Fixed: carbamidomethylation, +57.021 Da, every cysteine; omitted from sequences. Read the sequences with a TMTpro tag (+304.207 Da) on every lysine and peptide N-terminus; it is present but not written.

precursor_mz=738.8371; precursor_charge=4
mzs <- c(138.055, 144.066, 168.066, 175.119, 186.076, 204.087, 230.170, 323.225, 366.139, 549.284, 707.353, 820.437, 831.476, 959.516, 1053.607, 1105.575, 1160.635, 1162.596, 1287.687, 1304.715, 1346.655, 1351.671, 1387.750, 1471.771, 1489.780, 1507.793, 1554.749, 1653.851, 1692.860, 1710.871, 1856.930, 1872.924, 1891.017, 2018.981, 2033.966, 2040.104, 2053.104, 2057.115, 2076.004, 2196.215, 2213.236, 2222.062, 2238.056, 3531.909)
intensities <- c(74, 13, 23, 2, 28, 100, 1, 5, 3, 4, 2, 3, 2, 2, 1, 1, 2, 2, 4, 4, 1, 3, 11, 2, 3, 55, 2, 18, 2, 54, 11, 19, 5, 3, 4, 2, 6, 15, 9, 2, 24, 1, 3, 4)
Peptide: EDGTLPVN[Glycan:HexNAc5Hex3Fuc1]R
Estimated confidence: probable, 90%
Elemental formula: C113[13C]7H199N19[15N]2O63; Matched intensity: 77%; Residues whose order the peaks leave open: E1-D2, G3-T4, P6-N8
Annotation: 175.119 y1 +R, 549.284 b2 +ED, 707.353 b4 +GT, 820.437 b5 +L, 138.055 HexNAc fragment, 144.066 HexNAc fragment, 168.066 HexNAc-2H2O, 186.076 HexNAc-H2O, 204.087 HexNAc, 366.139 HexHexNAc, 1304.715 Y0, 1507.793 Y1, 1653.851 Y1+Fuc, 1710.871 Y2, 1856.930 Y2+Fuc, 1872.924 Y3

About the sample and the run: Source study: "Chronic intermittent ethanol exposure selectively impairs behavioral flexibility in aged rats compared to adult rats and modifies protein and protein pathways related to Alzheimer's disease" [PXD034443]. Organism: Rattus norvegicus. Conditions of this sample: material: hippocampus; time: young adult (8 weeks old at start); tmt mix: ethanol gavage and water gavage rats; fraction: 8. Proteins were digested with trypsin. The peptides were measured on Q Exactive HF.